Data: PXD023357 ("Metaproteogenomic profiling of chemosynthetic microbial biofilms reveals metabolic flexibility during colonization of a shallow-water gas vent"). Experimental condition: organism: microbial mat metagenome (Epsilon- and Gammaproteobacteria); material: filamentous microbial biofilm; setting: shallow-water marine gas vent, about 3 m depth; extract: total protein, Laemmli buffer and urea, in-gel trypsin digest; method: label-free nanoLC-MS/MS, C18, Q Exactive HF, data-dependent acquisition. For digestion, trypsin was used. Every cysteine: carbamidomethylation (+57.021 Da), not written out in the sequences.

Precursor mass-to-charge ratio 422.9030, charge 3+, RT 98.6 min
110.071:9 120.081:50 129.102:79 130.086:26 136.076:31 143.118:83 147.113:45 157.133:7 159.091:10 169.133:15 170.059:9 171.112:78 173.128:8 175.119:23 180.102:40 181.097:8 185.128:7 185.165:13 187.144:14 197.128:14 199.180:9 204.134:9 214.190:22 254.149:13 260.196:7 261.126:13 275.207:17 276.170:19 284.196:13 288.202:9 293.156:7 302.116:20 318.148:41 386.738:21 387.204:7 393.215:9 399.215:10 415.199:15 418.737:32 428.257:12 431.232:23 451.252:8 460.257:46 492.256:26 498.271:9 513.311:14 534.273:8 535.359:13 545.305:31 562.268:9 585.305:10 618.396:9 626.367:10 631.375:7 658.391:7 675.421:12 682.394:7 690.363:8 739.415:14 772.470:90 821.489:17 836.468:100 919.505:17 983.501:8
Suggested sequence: IGIM[Oxidation]PGM[Oxidation]IFKK (prob. 0.99)
Formula: C58H99N13O14S2 | Theoretical neutral mass: 1265.6876 Da | Share of listed intensity explained: 66% | Measured neutral mass: 1265.687 Da
Peaks accounted for:
- y1, 147.113
- y2, 275.207
- y4, 535.359
- y5, 682.394
- y6, 739.415
- y7, 836.468
- y7²⁺, 418.737
- y8, 983.501
- y8²⁺, 492.256
- b2, 171.112
- b3, 284.196
- b4, 431.232
- b6, 585.305
- y1-H2O, 129.102
- y1-NH3, 130.086
- y5-CH4SO, 618.396
- y6-CH4SO, 675.421
- y7-CH4SO, 772.470
- y7-CH4SO²⁺, 386.738
- y8-CH4SO, 919.505
- y8-CH4SO²⁺, 460.257
- a2, 143.118
- internal M[Oxidation]PG, 302.116
- internal GIM[Oxidation], 318.148
- internal GIM[Oxidation]P, 415.199
- internal PGM[Oxidation]IF, 562.268
- internal PGM[Oxidation]IFK, 690.363
- imm. F, 120.081